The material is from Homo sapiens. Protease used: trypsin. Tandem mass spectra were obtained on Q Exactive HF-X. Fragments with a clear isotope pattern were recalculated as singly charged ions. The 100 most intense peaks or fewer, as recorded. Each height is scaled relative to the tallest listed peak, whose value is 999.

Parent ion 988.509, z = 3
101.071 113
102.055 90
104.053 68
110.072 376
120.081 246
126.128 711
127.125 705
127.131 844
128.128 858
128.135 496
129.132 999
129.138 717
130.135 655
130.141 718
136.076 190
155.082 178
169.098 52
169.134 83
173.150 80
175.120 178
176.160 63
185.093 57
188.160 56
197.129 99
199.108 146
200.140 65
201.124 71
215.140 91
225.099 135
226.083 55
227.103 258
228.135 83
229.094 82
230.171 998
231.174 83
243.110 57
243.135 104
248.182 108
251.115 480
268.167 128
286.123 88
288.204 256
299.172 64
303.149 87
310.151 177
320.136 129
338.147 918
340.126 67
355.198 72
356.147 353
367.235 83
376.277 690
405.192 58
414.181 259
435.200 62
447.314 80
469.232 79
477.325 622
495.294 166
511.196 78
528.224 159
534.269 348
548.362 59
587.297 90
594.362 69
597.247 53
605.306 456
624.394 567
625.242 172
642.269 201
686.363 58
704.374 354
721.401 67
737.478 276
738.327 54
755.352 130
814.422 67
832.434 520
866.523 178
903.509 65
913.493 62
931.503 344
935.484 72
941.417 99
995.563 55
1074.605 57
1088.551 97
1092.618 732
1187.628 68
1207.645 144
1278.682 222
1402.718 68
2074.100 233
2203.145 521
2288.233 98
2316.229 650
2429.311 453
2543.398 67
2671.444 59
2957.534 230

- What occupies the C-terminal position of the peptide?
  The residue is lysine (K).

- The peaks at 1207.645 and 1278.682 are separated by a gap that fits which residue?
  Measured gap 71.037 versus residue mass 71.037: a match to alanine (A).

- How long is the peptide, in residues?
  Number of residues: 25.

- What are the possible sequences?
  1. (ac)-AHSPVAVQVPGMQNNIADPEELFTK(tmt) | 99%

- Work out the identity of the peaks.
  376.277: y1
477.325: y2
624.394: y3
737.478: y4
866.523: y5
995.563: y6
1092.618: y7
1207.645: y8
1278.682: y9
251.115: b2
338.147: b3
435.200: b4
534.269: b5
605.306: b6
704.374: b7
832.434: b8
931.503: b9
1074.605: y7-H2O
320.136: b3-H2O
587.297: b6-H2O
686.363: b7-H2O
814.422: b8-H2O
913.493: b9-H2O
310.151: a3
903.509: a9
155.082: internal-PG
169.134: internal-PV-CO
185.093: internal-SP
197.129: internal-PV
199.108: internal-PE-CO
200.140: internal-VQ-CO
215.140: internal-EL-CO
225.099: internal-HS
227.103: internal-PE
228.135: internal-VQ
229.094: internal-NN
243.110: internal-QN
243.135: internal-EL
268.167: internal-PVA
286.123: internal-PGM
299.172: internal-AVQ
355.198: internal-SPVA
356.147: internal-PEE
367.235: internal-PVAV
414.181: internal-PGMQ
469.232: internal-PEEL
495.294: internal-PVAVQ
528.224: internal-PGMQN
594.362: internal-PVAVQV
642.269: internal-PGMQNN
101.071: immonium Q
102.055: immonium E
104.053: immonium M
110.072: immonium H
120.081: immonium F
230.171: intact tag
126.128: reporter ion
127.125: reporter ion
127.131: reporter ion
128.128: reporter ion
128.135: reporter ion
129.132: reporter ion
129.138: reporter ion
130.135: reporter ion
130.141: reporter ion
231.174: intact tag isotope